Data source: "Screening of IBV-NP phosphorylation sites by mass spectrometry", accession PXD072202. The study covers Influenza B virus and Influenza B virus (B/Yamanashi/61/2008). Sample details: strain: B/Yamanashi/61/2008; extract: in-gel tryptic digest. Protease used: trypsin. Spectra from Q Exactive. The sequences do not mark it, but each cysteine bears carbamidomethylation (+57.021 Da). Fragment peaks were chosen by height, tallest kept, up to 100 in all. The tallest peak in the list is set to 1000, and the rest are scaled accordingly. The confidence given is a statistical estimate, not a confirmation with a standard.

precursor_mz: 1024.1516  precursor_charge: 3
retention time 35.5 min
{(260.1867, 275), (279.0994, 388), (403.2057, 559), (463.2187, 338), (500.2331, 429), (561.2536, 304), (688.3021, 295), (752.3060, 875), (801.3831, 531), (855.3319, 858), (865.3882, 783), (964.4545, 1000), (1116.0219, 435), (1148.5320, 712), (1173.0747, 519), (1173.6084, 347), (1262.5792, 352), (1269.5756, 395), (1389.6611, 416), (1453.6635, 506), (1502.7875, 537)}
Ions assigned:
m/z 964.4545: y8
m/z 752.3060: y6
m/z 865.3882: y7
m/z 403.2057: y3
m/z 801.3831: y7-CH4SO
m/z 1453.6635: y13
m/z 1389.6611: y13-CH4SO
m/z 463.2187: b4
m/z 688.3021: y6-CH4SO
Sequence: ALYDAELSQM(ox)QTHISDTSVVLSM(ox)DNNR
Confidence: tentative